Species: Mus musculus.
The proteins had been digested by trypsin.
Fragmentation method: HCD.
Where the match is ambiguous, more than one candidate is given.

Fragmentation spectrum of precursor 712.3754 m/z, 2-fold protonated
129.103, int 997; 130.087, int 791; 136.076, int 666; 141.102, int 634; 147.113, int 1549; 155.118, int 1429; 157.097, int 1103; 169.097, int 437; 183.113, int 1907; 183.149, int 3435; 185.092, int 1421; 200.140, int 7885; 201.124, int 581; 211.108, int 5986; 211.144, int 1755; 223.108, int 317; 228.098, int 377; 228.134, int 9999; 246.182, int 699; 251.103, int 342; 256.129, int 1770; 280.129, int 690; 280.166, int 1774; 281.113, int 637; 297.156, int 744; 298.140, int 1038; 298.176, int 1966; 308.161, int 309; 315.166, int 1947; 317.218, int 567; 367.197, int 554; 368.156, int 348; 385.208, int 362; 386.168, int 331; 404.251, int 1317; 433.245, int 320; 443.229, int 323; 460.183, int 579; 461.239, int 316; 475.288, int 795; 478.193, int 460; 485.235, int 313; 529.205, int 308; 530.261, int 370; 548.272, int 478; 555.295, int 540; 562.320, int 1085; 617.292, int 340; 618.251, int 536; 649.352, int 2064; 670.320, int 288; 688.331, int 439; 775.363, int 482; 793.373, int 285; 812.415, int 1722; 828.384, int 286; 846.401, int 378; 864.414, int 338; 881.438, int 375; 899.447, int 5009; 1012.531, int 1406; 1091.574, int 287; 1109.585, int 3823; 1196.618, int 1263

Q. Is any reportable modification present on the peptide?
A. None.

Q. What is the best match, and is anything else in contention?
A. NLSPLSYSSASAVK
Probability: 99%

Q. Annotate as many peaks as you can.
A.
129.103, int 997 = y1-H2O; 130.087, int 791 = y1-NH3; 136.076, int 666 = Imm-Y; 141.102, int 634 = ?; 147.113, int 1549 = y1; 155.118, int 1429 = ?; 157.097, int 1103 = int SP-CO; 169.097, int 437 = ?; 183.113, int 1907 = int LS-H2O; 183.149, int 3435 = int PL-CO; 185.092, int 1421 = int SP; 200.140, int 7885 = a2; 201.124, int 581 = int LS; 211.108, int 5986 = b2-NH3; 211.144, int 1755 = int PL; 223.108, int 317 = int SY-CO; 228.098, int 377 = ?; 228.134, int 9999 = b2; 246.182, int 699 = y2; 251.103, int 342 = int SY; 256.129, int 1770 = ?; 280.129, int 690 = ?; 280.166, int 1774 = int LSP-H2O; 281.113, int 637 = ?; 297.156, int 744 = b3-H2O; 298.140, int 1038 = b3-NH3; 298.176, int 1966 = int LSP; 308.161, int 309 = ?; 315.166, int 1947 = b3; 317.218, int 567 = y3; 367.197, int 554 = ?; 368.156, int 348 = ?; 385.208, int 362 = int SPLS; 386.168, int 331 = ?; 404.251, int 1317 = y4; 433.245, int 320 = ?; 443.229, int 323 = ?; 460.183, int 579 = ?; 461.239, int 316 = int PLSY; 475.288, int 795 = y5; 478.193, int 460 = ?; 485.235, int 313 = ?; 529.205, int 308 = ?; 530.261, int 370 = ?; 548.272, int 478 = int PLSYS; 555.295, int 540 = y11++; 562.320, int 1085 = y6; 617.292, int 340 = ?; 618.251, int 536 = ?; 649.352, int 2064 = y7; 670.320, int 288 = ?; 688.331, int 439 = ?; 775.363, int 482 = ?; 793.373, int 285 = ?; 812.415, int 1722 = y8; 828.384, int 286 = ?; 846.401, int 378 = ?; 864.414, int 338 = ?; 881.438, int 375 = y9-H2O; 899.447, int 5009 = y9; 1012.531, int 1406 = y10; 1091.574, int 287 = y11-H2O; 1109.585, int 3823 = y11; 1196.618, int 1263 = y12

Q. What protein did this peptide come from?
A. Carotenoid-cleaving dioxygenase, mitochondrial (Bco2, Q99NF1), residues 379 to 392.

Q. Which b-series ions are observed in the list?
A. b2 and b3.